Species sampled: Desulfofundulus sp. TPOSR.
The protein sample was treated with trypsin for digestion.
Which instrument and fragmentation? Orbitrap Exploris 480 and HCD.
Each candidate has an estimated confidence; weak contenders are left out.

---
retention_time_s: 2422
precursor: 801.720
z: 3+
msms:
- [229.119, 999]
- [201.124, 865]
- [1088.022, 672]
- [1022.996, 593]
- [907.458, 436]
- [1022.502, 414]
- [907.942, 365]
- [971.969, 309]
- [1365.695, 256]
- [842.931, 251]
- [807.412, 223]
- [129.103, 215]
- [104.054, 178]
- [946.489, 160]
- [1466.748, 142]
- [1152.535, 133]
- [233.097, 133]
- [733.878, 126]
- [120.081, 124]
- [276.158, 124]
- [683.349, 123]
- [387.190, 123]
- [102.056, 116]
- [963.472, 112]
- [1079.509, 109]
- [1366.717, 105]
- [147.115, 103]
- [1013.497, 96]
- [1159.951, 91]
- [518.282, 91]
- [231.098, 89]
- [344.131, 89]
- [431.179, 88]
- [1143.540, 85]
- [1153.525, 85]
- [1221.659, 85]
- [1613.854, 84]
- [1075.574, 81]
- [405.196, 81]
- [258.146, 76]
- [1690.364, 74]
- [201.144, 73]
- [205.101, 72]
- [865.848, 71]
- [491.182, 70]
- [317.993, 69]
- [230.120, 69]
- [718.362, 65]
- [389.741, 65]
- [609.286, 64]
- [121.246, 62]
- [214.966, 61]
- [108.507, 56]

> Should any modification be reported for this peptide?
Nope.

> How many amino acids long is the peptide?
Its length is 21 residues.

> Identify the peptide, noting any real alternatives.
VEMTEEAFTGSFKDLEALEEK (prob. 0.99)

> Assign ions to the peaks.
m/z 229.119: b2
m/z 201.124: a2
m/z 1088.022: y19++
m/z 1022.996: y18++ isotope
m/z 907.458: y16++
m/z 1022.502: y18++
m/z 971.969: y17++
m/z 1365.695: y12
m/z 842.931: y15++
m/z 807.412: y14++
m/z 129.103: y1-H2O
m/z 104.054: Imm-M
m/z 946.489: y8
m/z 1466.748: y13
m/z 1152.535: y20++
m/z 233.097: int MT
m/z 733.878: y13++
m/z 120.081: Imm-F
m/z 276.158: y2
m/z 683.349: y12++
m/z 387.190: y3-H2O
m/z 102.056: Imm-E
m/z 963.472: y17-NH3++
m/z 1079.509: y19-NH3++
m/z 147.115: y1
m/z 1013.497: y18-H2O++
m/z 518.282: y4
m/z 231.098: int TE
m/z 431.179: int TEEA
m/z 1143.540: y20-H2O++
m/z 1221.659: y10
m/z 405.196: y3
m/z 258.146: y2-H2O
m/z 205.101: int MT-CO
m/z 491.182: int EMTE
m/z 718.362: y6

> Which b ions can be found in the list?
b2.

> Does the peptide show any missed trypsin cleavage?
Cleavage did not occur after K13; the total is 1.

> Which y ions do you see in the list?
y1, y2, y3, y4, y6, y8, y10, y12, y13, y14, y15, y16, y17, y18, y19 and y20.

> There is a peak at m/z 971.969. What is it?
Identity of m/z 971.969: y17++ - the last 17 residues (EEAFTGSFKDLEALEEK), charge 2+.